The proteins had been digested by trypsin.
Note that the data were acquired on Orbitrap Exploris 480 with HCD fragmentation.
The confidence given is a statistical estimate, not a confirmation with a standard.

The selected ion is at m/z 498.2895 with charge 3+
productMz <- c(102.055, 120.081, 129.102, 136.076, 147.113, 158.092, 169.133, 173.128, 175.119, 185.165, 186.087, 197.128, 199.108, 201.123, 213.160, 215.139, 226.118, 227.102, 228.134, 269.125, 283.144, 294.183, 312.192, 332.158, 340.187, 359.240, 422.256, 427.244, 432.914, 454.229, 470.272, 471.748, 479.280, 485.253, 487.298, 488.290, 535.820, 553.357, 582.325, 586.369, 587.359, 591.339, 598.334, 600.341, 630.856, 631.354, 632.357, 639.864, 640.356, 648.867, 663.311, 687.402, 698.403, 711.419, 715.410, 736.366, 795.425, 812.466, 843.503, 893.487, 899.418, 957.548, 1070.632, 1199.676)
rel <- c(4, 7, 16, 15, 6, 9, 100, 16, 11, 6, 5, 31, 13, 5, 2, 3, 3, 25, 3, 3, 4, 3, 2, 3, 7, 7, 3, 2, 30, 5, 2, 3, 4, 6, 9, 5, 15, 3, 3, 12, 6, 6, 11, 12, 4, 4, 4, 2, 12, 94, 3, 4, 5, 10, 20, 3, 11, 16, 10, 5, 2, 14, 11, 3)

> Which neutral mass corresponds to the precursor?
Take the m/z, subtract 1.00728, multiply what remains by 3, and you get 1491.847 Da.

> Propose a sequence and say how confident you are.
PVPELNKEVQAIR
Match confidence: very strong, 99%

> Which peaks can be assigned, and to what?
175.119: y1 +R
359.240: y3 +AI
487.298: y4 +Q
586.369: y5 +V
715.410: y6 +E
843.503: y7 +K
422.256: y7(2+)
957.548: y8 +N
479.280: y8(2+)
1070.632: y9 +L
535.820: y9(2+)
1199.676: y10 +E
600.341: y10(2+)
648.867: y11(2+) +P
432.914: y11(3+)
698.403: y12(2+) +V
197.128: b2 +PV
294.183: b3 +P
158.092: y1-NH3
470.272: y4-NH3
591.339: y10-H2O(2+)
639.864: y11-H2O(2+)
640.356: y11-NH3(2+)
169.133: a2
199.108: int. PE-CO
227.102: int. PE
228.134: int. LN
340.187: int. PEL
454.229: int. PELN
582.325: int. PELNK
102.055: E immonium